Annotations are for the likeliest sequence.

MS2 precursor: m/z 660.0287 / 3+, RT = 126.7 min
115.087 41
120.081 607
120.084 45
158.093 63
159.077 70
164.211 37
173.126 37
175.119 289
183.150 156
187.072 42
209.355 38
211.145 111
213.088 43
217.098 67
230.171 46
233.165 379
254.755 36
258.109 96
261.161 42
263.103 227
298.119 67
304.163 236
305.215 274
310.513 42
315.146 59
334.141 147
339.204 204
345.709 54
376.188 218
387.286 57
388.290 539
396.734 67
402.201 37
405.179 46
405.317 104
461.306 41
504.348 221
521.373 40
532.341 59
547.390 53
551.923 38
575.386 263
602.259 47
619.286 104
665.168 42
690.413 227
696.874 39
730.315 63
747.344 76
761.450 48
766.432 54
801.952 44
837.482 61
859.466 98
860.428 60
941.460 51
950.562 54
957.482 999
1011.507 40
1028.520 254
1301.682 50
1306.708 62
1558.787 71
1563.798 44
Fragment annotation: 120.08 = F immonium, 158.09 = y1-NH3, 159.08 = internal-DA-CO, 175.12 = y1, 183.15 = internal-PI-CO, 187.07 = internal-DA, 211.15 = internal-PI, 233.17 = a2, 258.11 = internal-DAA, 261.16 = b2, 263.10 = internal-FD, 304.16 = y2, 305.22 = whole tag, 315.15 = internal-QW, 334.14 = internal-FDA, 339.20 = internal-PIQ, 376.19 = b3, 405.18 = internal-FDAA, 504.35 = internal-AK(+304.21), 575.39 = internal-AAK(+304.21), 602.26 = y4-NH3, 619.29 = y4, 690.41 = internal-DAAK(+304.21), 730.32 = y5-NH3, 747.34 = y5, 766.43 = y10 2+, 801.95 = y11 2+, 859.47 = y12 2+, 860.43 = y6, 950.56 = b6, 957.48 = y7, 1028.52 = y8
Peptide candidates:
1. IFDAAK(+304.21)APIQWEER (confidence 99%)
Theoretical neutral mass: 1977.0645 Da; Error: -0.1 ppm; Matched intensity: 74%; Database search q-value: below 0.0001; Observed mass: 1977.064 Da

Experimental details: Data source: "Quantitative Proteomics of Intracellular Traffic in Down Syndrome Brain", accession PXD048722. Sample origin: Mus musculus. enzyme=trypsin. Data were collected on Orbitrap Fusion.